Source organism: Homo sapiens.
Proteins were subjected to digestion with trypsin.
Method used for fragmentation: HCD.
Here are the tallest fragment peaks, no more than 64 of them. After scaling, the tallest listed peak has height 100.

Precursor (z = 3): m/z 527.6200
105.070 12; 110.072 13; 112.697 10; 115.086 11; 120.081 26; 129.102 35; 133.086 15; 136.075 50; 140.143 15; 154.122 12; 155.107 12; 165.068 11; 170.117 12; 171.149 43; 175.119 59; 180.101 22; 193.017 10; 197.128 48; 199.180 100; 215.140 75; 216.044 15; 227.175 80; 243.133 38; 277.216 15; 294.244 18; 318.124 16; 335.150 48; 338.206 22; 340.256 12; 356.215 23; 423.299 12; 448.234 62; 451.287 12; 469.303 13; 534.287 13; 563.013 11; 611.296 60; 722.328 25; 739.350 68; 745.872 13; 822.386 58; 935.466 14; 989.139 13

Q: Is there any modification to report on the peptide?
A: Yes, the peptide carries oxidation on M7 and carbamidomethylation on C11.

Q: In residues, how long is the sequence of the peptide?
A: Its length is 12 residues.

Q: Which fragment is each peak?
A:
199.180	internal-LL-CO
227.175	internal-LL
215.140	a2
739.350	y5
448.234	y3
611.296	y4
175.119	y1
822.386	y6-CH4SO
136.075	immonium Y
335.150	y2
243.133	b2
722.328	y5-NH3
356.215	b3
338.206	b3-H2O
318.124	y2-NH3
469.303	b4
451.287	b4-H2O
340.256	internal-LLL

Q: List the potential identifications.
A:
#1 ELLLLLM[+15.9949]QYLC[+57.0215]R, good, 90%

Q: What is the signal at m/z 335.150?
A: m/z 335.150 is assigned as y2, that is, the last 2 residues (CR), charge 1+.

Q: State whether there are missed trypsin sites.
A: No.

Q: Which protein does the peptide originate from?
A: Adipocyte enhancer-binding protein 1 (AEBP1, Q8IUX7), residues 633 to 644.